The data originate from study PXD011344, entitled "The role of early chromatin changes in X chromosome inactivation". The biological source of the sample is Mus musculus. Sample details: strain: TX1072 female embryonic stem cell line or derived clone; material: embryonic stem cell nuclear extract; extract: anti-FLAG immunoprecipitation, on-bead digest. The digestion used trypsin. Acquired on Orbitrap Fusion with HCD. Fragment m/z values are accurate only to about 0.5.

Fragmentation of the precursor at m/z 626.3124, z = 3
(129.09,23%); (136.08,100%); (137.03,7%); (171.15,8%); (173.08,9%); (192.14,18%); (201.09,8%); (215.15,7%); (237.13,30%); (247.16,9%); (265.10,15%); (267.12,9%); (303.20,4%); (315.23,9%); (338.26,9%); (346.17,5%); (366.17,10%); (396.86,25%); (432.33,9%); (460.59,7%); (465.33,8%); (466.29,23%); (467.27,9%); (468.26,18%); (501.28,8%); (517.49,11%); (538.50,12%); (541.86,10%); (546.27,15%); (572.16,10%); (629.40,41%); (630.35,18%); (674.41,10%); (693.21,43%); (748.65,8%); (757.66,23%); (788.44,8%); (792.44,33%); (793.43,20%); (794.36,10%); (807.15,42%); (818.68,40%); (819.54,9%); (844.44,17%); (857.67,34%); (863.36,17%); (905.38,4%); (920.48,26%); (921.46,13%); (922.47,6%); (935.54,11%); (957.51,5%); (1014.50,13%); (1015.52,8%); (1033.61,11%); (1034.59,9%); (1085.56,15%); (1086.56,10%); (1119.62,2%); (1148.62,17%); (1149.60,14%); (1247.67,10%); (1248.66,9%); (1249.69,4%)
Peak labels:
y2 +RK 303.20
y3 +Y 466.29
y4 +Y 629.40
y4++ 315.23
y5 +Y 792.44
y5++ 396.86
y6 +A 863.36
y6++ 432.33
y7 +G 920.48
y7++ 460.59
y8 +L 1033.61
y8++ 517.49
y9 +D 1148.62
y10 +V 1247.67
y11++ +H 693.21
y12++ +E 757.66
y13++ +V 807.15
y13+++ 538.50
y14++ +T 857.67
b2 +YT 265.10
b7 844.44
b8 +L 957.51
b9 +G 1014.50
b10 +A 1085.56
y1-H2O 129.09
b3-H2O 346.17
a2 237.13
a4 465.33
b2-H2O or b4++ 247.16
Imm-Y 136.08
y3 isotope 467.27
y5 isotope 793.43
y7 isotope 921.46
b9 isotope 1015.52
y8 isotope 1034.59
b10 isotope 1086.56
y9 isotope 1149.60
Putative IDs:
#1 YTVEHVDLGAYYYRK [0.99]
Modified residues: none
Calculated mass: 1875.9155 Da
Share of listed intensity explained: 72%
Bonds covered: 13 of 14
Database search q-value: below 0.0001
Protein match: Signal-induced proliferation-associated 1-like protein 1 (Sipa1l1, Q8C0T5)
Residues: 480-494
Protein's organism: Mus musculus